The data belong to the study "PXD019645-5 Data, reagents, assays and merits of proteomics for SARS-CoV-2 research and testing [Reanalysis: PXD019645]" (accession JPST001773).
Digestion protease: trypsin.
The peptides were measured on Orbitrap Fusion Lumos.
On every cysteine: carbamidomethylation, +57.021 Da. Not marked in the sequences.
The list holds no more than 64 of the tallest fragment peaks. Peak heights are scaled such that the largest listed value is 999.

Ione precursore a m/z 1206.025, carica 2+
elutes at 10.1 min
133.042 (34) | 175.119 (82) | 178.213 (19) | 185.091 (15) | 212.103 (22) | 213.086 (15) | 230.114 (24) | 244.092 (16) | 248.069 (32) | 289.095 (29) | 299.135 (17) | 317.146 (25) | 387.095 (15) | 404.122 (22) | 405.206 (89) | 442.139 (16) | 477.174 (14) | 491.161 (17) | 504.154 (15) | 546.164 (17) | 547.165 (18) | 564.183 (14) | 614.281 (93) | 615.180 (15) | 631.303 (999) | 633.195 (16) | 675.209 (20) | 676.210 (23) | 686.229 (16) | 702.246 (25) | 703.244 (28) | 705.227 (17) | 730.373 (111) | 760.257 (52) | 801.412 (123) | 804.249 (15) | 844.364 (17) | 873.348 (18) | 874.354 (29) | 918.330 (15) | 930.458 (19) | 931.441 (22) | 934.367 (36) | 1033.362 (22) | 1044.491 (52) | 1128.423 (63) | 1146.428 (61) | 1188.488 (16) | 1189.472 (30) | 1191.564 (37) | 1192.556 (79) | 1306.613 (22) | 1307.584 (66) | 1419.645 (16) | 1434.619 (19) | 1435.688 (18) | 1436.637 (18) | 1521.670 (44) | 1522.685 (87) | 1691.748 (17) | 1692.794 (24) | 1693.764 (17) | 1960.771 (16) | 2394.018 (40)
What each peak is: 133.04 immonium C(cam), 175.12 y1, 212.10 b2-H2O, 213.09 b2-NH3, 230.11 b2, 244.09 internal QD, 248.07 internal SC, 289.10 internal CQ, 299.14 b3-H2O, 317.15 b3, 404.12 internal CQD, 405.21 y3, 477.17 b4, 614.28 y5-NH3, 631.30 y5, 702.25 b6-H2O, 703.24 b6-NH3, 730.37 y6, 760.26 b7-NH3, 801.41 y7, 873.35 b8-NH3, 930.46 y8, 1044.49 y9, 1191.56 y10, 1306.61 y11, 1521.67 y13
Putative IDs:
1) QTSCQDGLSQDFNEAVPETER (almost certain)
Monoisotopic mass: 2410.0343 Da
Backbone bonds with an ion: 13 of 20
Order not shown by the fragments: Q1-T2, Q5-L8, S9-Q10, P17-E18, T19-E20